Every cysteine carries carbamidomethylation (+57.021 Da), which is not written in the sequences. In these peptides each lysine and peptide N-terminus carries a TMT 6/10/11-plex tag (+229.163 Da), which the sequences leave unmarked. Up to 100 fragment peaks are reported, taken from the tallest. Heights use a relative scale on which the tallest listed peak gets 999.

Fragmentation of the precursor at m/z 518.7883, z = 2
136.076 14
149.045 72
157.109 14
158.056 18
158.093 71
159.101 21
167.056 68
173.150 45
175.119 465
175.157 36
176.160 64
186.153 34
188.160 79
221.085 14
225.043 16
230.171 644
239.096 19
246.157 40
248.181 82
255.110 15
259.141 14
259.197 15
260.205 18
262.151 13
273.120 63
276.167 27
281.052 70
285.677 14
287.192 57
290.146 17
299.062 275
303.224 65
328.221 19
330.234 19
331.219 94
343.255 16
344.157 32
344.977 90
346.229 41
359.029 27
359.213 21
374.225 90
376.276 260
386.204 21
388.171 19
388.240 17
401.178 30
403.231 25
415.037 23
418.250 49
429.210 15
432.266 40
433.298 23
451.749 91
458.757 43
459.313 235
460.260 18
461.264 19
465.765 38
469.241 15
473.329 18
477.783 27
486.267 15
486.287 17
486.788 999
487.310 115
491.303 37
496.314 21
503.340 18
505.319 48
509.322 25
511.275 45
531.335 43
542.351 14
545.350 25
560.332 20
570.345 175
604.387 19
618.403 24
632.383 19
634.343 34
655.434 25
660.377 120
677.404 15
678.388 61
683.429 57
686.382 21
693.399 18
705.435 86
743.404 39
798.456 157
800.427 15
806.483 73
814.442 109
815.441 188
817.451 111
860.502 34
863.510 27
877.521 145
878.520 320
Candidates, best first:
* GSIM[Oxidation]LDR	0.98
PTMs: oxidation on M4
Error: +3.4 ppm
Share of listed intensity explained: 46%
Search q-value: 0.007
From protein: Electrogenic sodium bicarbonate cotransporter 1 (Slc4a4, O88343)
Taxon: Mus musculus
Measured neutral mass: 1035.562 Da
Peaks accounted for: y1-H2O at 157.109, y1-NH3 at 158.093, y1 at 175.119, intact tag at 230.171, a1 at 259.197, y2-NH3 at 273.120, b1 at 287.192, y2 at 290.146, a2 at 346.229, b2 at 374.225, y3-NH3 at 386.204, y3 at 403.231, a3 at 459.313, y4-CH4SO at 486.267, precursor-CH4SO++ at 486.788, b3 at 487.310, b4-CH4SO at 570.345, b4 at 634.343, b5-CH4SO at 683.429, y6-CH4SO at 686.382, b6-CH4SO at 798.456

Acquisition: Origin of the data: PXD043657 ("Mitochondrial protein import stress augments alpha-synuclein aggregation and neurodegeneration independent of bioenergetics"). The biological source of the sample is Mus musculus. Sample conditions: material: spinal cord, Triton X-100 insoluble fraction; extract: 0.5% Triton X-100 insoluble fraction. Protease: trypsin. Note that the instrument was Orbitrap Fusion Lumos.